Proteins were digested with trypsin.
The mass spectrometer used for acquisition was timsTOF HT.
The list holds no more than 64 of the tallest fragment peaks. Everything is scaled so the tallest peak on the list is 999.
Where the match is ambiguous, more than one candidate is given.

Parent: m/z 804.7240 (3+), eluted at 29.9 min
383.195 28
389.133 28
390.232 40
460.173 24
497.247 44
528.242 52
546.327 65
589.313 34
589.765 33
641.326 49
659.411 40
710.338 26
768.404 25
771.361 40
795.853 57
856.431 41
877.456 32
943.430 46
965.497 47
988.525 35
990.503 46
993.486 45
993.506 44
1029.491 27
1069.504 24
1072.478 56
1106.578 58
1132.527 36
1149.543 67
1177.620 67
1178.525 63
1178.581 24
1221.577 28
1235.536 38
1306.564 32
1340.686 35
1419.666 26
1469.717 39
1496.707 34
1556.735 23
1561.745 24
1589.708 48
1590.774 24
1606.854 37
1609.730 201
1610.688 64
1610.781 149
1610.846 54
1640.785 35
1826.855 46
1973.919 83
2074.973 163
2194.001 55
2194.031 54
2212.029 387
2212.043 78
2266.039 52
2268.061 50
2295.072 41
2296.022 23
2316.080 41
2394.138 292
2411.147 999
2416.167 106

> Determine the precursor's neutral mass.
Subtract 1.00728 from the m/z and multiply the result by 3: 2411.150 Da.

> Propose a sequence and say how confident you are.
VTHTFVNGHLAYENGMIHDEK
Match probability: 99%

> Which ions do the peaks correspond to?
  497.25 b9²⁺
  528.24 y4
  589.31 b11²⁺
  641.33 y5
  710.34 y12²⁺
  856.43 b8
  943.43 y8
  965.50 a9
  993.49 b9
  1029.49 y18-NH3²⁺
  1072.48 y9
  1106.58 b10
  1177.62 b11
  1235.54 y10
  1306.56 y11
  1340.69 b12
  1419.67 y12
  1469.72 b13
  1556.74 y13
  1640.79 b15
  1826.86 y16
  1973.92 y17
  2074.97 y18
  2194.00 y19-H2O
  2212.03 y19
  2266.04 b20
  2295.07 y20-H2O
  2296.02 y20-NH3

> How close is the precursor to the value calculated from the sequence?
Theory gives m/z 804.7182; the error is then +7.2 ppm.

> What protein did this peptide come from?
Dihydroorotase (D1632_04450, A0A3M7LFV7), residues 414 to 434.

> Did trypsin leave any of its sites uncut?
It has none.